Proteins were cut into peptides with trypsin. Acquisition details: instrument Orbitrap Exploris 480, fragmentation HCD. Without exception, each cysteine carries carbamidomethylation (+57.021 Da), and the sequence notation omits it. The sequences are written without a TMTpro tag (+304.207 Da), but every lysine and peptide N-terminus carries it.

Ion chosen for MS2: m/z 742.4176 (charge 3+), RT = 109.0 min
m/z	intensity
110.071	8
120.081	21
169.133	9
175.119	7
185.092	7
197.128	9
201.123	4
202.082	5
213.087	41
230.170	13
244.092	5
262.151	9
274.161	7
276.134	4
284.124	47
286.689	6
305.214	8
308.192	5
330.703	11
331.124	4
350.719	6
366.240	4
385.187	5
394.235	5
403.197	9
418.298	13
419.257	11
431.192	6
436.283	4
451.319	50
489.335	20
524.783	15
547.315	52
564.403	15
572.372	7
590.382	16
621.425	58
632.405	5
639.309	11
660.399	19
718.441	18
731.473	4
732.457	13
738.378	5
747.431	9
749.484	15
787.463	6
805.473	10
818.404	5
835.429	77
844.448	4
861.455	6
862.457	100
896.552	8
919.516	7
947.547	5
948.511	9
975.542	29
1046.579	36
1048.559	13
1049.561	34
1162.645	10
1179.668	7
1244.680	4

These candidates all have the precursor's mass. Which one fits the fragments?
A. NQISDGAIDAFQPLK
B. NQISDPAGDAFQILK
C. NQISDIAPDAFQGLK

C. Number of matched b and y ions: 7 for A, 7 for B and 13 for C.

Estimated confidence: 99%
Peak assignments:
ion	m/z
imm(F)	120.081
internal-PD-CO	185.092
internal-IS	201.123
internal-PD	213.087
internal-FQ	276.134
internal-APD	284.124
tag ion	305.214
b1	419.257
internal-PDAF	431.192
y1	451.319
b2	547.315
y2	564.403
y3	621.425
a3	632.405
b3	660.399
y4-H2O	731.473
y4-NH3	732.457
b4	747.431
y4	749.484
b5-H2O	844.448
b5	862.457
y5	896.552
a6	947.547
b6	975.542
b7	1046.579
y8-NH3	1162.645
y8	1179.668